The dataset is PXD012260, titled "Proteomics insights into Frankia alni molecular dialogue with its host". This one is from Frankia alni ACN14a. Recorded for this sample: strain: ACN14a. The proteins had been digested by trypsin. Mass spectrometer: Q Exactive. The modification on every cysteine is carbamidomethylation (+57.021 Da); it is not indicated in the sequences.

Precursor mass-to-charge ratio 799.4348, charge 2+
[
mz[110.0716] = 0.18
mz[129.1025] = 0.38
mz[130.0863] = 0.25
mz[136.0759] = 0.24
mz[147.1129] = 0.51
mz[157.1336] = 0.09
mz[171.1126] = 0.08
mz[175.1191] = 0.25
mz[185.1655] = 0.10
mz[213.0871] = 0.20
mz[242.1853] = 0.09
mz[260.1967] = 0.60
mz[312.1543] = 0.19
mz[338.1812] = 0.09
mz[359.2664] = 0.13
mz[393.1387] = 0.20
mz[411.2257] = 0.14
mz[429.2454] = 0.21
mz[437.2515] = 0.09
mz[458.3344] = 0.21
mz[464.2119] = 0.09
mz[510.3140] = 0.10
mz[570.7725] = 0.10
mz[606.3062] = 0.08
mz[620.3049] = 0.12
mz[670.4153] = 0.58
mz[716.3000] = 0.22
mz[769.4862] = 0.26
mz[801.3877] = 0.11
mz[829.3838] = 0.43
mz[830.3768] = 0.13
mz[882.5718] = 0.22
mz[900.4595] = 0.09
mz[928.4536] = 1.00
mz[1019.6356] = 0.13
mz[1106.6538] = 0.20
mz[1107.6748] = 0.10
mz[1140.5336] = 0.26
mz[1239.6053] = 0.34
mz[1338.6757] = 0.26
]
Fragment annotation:
mz,ion
147.1129,y1
260.1967,y2
359.2664,y3
458.3344,y4
670.4153,y6
769.4862,y7
882.5718,y8
1019.6356,y9
510.3140,y9^2+
1106.6538,y10
393.1387,b4
716.3000,b7
829.3838,b8
928.4536,b9
1140.5336,b11
570.7725,b11^2+
1239.6053,b12
620.3049,b12^2+
1338.6757,b13
129.1025,y1-18
130.0863,y1-17
242.1853,y2-18
801.3877,a8
900.4595,a9
213.0871,int(PD)
312.1543,int(VPD)
338.1812,int(SHL)
411.2257,int(VPDV)
437.2515,int(VSHL)
110.0716,immonium H
136.0759,immonium Y
Possible sequences:
- YGGDVSHLVPDVVLK | firm, 99%
PTMs: none
Error: +2.4 ppm
From protein: Phosphopantetheine adenylyltransferase (coaD, Q0RDM7)
Residues: 140-154
Species: Frankia alni
Order taken from the database: Y1-D4, P10-D11